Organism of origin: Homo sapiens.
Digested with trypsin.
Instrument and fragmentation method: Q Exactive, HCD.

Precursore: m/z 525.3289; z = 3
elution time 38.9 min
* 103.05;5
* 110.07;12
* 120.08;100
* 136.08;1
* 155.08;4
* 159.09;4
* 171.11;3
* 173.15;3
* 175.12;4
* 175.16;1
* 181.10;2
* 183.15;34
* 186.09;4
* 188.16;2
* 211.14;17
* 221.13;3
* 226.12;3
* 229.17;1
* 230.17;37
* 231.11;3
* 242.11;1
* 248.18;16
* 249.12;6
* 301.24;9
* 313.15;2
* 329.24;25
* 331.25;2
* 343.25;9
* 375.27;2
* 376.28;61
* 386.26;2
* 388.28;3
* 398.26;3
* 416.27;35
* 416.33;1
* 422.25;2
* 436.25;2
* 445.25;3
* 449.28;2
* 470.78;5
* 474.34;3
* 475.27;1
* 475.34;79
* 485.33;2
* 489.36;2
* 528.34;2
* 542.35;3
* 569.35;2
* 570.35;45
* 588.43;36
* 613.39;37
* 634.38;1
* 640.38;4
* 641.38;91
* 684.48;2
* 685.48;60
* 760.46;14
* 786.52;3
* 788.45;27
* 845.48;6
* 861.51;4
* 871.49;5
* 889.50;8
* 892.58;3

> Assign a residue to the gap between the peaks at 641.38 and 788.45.
A residue mass of 147.07, that of phenylalanine (F), matches the observed gap of 147.07.

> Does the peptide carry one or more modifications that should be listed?
Yes - a TMT 6/10/11-plex tag on the N-terminus and a TMT 6/10/11-plex tag on K11.

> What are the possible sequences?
{"[TMT6plex]-VSPGAFTPLVK[TMT6plex]": "almost certain"}

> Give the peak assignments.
{"120.08": "Imm-F", "155.08": "PG internal", "183.15": "PL-CO internal", "211.14": "PL internal", "221.13": "FT-CO internal", "226.12": "PGA internal", "230.17": "tag ion", "231.11": "FT-H2O internal", "242.11": "SPG internal", "249.12": "FT internal", "301.24": "a1", "313.15": "SPGA internal", "329.24": "b1", "343.25": "y4++", "376.28": "y1", "388.28": "a2", "398.26": "b2-H2O", "416.27": "b2", "475.34": "y2", "542.35": "a4", "570.35": "b4", "588.43": "y3", "613.39": "a5", "641.38": "b5", "685.48": "y4", "760.46": "a6", "788.45": "b6", "861.51": "a7", "871.49": "b7-H2O", "889.50": "b7"}